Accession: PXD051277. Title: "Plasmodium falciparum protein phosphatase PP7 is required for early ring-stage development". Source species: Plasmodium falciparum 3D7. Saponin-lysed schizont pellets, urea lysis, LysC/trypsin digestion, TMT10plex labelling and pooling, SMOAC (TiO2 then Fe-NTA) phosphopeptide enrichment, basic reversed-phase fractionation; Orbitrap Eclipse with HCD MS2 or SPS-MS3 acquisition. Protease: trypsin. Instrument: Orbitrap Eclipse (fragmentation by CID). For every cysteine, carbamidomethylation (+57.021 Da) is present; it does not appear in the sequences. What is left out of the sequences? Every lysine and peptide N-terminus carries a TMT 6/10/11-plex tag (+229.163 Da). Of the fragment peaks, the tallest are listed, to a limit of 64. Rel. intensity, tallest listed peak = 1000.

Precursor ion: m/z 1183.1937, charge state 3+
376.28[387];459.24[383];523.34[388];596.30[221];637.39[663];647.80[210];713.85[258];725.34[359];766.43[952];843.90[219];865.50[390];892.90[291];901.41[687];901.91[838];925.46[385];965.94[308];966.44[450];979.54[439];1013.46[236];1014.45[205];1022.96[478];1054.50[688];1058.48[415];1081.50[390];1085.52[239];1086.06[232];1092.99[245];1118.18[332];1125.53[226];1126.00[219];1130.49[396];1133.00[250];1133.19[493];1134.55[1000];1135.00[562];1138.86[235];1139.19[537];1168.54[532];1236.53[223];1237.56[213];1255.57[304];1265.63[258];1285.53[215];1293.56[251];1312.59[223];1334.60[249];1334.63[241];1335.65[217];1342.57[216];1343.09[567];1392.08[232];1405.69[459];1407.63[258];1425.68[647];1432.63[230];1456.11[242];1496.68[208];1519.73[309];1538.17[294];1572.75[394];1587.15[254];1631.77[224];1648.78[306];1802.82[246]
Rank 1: NDHESLENSGLFNDENAS(ph)DGNNVENFK
Posterior probability: 99%
Next best: nothing close
Monoisotopic mass: 3546.5578 Da
Mass error: +0.4 ppm
Taxon: Plasmodium falciparum
Annotation: 376.28 = y1; 459.24 = b2; 523.34 = y2; 596.30 = b3; 637.39 = y3; 647.80 = b10-H2O 2+; 725.34 = b4; 766.43 = y4; 843.90 = b13 2+; 865.50 = y5; 892.90 = b14-NH3 2+; 901.41 = b14 2+; 901.91 = b14 2+ isotope; 925.46 = b6; 965.94 = b15 2+; 966.44 = b15 2+ isotope; 979.54 = y6; 1014.45 = b16-NH3 2+; 1022.96 = b16 2+; 1054.50 = b7; 1058.48 = b17 2+; 1092.99 = b18-H3PO4 2+; 1168.54 = b8; 1237.56 = b9-H2O; 1255.57 = b9; 1265.63 = y9; 1312.59 = b10; 1405.69 = y11-H3PO4; 1425.68 = b11; 1432.63 = y10; 1519.73 = y12-H3PO4; 1572.75 = b12; 1648.78 = y13-H3PO4